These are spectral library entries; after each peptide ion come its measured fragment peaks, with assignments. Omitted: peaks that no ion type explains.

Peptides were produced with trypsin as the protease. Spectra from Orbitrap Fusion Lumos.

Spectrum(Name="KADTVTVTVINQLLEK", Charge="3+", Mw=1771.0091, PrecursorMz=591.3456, mzs=[147.1126,173.1283,201.1233,243.1087,258.1449,276.1570,356.1932,389.2395,399.7218,408.7272,469.2763,502.3228,515.2816,598.3196,616.3293,630.3800,697.3846,715.3971,727.3967,744.4241,798.4337,816.4449,857.5071,897.5005,915.5133,956.5708,1057.6219], intensities=[2251,3812,2560,2300,1943,1464,3506,2418,2827,1348,2048,2014,2849,4480,4822,1420,1652,4187,1303,9962,7022,3957,10000,1617,2841,3344,2753], ion=["y1","int. TV-28","int. TV","int. NQ","b5^2","y2","int. INQ","y3","b8-18^2","b8^2","int. INQL","y4","b5","b6-18","b6","y5","b7-18","b7","y6-17","y6","b8-18","b8","y7","b9-18","b9","y8","y9"])
Probability correct: 99%